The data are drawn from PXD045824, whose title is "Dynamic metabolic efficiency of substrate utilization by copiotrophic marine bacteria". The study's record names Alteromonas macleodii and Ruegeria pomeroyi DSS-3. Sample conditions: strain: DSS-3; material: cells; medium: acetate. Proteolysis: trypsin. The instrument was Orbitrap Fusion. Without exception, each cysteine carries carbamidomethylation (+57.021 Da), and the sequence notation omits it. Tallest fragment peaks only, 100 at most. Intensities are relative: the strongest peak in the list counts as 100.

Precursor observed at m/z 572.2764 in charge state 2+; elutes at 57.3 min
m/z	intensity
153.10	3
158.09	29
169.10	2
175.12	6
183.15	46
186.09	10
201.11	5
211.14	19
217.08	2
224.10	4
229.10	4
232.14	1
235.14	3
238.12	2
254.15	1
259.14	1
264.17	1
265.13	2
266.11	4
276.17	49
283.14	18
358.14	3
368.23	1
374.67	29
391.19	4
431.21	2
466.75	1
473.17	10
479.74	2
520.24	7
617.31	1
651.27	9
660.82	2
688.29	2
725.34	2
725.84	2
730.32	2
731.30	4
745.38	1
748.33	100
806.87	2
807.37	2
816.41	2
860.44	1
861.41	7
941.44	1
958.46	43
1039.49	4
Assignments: 175.12: y1 +R; 276.17: y2 +T; 391.19: y3 +D; 520.24: y4 +E; 651.27: y5 +M; 748.33: y6 +P; 374.67: y6++; 861.41: y7 +L; 431.21: y7++; 958.46: y8 +P; 479.74: y8++; 186.09: b2 +NA; 283.14: b3 +P; 259.14: y2-NH3; 730.32: y6-H2O; 731.30: y6-NH3; 941.44: y8-NH3; 265.13: b3-H2O; 266.11: b3-NH3; 158.09: a2; 169.10: internal-AP; 183.15: internal-PL-CO; 201.11: internal-PM-CO; 211.14: internal-PL; 217.08: internal-DT; 229.10: internal-PM; 358.14: internal-PME; 473.17: internal-PMED
Candidate sequences: {"NAPLPMEDTR": "very strong, 99%"}
PTMs: none
Calculated mass: 1142.5390 Da
Precursor mass error: -0.7 ppm
Share of listed intensity explained: 92%
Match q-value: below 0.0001
Protein's organism: Ruegeria pomeroyi
Order not fixed by the main ion series: N1-A2